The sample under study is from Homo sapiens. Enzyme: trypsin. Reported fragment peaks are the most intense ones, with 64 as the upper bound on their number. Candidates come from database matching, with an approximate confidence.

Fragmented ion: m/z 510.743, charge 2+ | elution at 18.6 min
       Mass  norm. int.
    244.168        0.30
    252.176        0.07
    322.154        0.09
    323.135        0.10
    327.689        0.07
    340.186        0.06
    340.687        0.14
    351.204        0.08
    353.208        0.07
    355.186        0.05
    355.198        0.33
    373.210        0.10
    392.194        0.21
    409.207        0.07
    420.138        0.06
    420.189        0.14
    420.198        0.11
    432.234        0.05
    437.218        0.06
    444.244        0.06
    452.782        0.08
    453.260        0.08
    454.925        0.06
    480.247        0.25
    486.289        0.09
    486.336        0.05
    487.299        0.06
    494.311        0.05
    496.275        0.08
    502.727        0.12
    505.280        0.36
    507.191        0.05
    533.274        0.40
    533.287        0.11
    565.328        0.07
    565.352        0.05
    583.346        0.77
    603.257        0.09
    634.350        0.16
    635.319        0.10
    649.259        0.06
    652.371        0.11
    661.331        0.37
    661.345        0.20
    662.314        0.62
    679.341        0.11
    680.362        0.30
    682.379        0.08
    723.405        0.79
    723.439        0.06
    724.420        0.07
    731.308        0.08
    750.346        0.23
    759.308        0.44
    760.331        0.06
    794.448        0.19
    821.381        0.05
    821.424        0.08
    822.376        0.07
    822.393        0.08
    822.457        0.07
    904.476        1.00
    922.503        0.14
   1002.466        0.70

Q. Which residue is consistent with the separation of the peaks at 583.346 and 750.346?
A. Delta = 167.000; match: serine (S) with phosphorylation (residue mass 166.998).

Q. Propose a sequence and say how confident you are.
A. QAAS[Phospho]PLEPK
Assignment confidence: confident
Runners-up: none in contention

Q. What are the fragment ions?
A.
- 244.168: y2+
- 373.210: y3+
- 486.289: y4+
- 583.346: y5+
- 750.346: y6+
- 821.381: y7+
- 355.198: y3-H2O+
- 652.371: y6-H3PO4+
- 723.405: y7-H3PO4+
- 794.448: y8-H3PO4+
- 437.218: b5-H3PO4+
- 679.341: b7-H3PO4+
- 759.308: b7-H2O+
- 340.186: int. PLE

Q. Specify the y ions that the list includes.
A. y2, y3, y4, y5, y6 and y7.

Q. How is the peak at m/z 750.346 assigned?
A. That peak, m/z 750.346, is y6+: the last 6 residues (SPLEPK), charge 1+.

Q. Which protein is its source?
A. Nuclear mitotic apparatus protein 1 (NUMA1, Q14980), residues 268 to 276.

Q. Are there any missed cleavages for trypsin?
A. Missed sites: 0.